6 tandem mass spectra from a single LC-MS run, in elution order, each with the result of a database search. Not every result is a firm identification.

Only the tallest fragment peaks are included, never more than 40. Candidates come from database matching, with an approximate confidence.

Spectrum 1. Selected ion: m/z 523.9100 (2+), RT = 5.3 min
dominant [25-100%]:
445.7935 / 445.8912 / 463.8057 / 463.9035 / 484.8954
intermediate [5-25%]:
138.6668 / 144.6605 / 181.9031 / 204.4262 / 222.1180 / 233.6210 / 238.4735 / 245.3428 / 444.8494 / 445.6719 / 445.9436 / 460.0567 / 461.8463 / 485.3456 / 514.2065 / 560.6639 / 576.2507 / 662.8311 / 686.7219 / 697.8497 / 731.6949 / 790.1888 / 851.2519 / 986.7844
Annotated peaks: no ion series assigned
Suggested sequence: not identified

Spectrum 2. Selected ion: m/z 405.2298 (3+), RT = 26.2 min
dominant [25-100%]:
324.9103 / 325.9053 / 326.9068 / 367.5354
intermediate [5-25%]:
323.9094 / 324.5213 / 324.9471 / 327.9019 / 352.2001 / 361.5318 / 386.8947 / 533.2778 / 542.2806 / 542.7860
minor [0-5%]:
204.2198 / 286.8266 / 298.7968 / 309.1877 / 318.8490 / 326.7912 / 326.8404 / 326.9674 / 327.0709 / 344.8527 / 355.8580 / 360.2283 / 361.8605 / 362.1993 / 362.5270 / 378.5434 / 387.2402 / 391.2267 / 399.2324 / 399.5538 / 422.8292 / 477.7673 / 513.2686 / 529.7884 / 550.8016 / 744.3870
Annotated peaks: no ion series assigned
Suggested sequence: no confident match

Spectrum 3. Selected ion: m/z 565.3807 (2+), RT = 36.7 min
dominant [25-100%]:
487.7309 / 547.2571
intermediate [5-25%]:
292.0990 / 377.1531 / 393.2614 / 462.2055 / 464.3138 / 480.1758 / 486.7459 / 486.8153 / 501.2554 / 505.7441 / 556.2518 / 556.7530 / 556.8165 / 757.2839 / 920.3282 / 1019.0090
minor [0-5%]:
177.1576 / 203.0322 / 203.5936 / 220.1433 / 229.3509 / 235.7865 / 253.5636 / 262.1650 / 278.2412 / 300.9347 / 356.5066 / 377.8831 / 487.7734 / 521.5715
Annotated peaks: no ion series assigned
Suggested sequence: unassigned

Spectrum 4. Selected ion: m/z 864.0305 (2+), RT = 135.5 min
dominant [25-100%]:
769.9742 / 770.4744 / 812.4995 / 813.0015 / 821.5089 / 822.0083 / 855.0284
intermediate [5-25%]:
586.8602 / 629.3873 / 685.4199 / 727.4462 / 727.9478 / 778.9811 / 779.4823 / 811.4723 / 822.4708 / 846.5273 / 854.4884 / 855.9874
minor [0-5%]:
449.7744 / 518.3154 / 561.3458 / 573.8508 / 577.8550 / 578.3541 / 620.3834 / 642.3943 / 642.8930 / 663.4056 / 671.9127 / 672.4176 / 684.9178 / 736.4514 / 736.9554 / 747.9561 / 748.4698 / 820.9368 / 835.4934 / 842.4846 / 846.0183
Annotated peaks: no ion series assigned
Suggested sequence: none found

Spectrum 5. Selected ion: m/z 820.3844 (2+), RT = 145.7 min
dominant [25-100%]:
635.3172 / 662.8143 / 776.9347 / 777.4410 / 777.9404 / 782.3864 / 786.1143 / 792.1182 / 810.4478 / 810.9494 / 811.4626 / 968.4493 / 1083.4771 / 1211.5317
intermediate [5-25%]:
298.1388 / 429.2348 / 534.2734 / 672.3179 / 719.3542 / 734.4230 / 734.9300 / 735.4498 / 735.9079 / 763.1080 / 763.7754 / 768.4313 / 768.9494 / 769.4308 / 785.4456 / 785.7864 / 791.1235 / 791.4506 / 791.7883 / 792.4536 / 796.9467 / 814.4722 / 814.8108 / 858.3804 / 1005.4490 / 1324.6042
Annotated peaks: no ion series assigned
Suggested sequence: not identified

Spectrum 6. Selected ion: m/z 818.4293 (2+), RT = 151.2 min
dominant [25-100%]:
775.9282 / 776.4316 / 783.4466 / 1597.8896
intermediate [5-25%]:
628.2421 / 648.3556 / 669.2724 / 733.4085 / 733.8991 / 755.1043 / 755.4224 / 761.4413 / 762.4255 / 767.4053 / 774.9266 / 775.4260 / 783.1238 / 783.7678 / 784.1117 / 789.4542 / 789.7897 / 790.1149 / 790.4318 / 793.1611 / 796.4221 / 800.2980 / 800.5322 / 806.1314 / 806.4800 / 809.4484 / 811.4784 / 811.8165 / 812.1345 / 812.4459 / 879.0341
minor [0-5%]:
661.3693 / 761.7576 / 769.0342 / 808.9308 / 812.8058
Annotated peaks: no ion series assigned
Suggested sequence: not identified

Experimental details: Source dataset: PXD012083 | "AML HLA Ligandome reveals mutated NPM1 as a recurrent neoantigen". The sample was prepared from Homo sapiens. Experimental condition: material: peripheral blood mononuclear cells; clinical group: acute myeloid leukemia; extract: HLA-bound peptides (immunoprecipitation). Protease: none. Fragmentation: CID.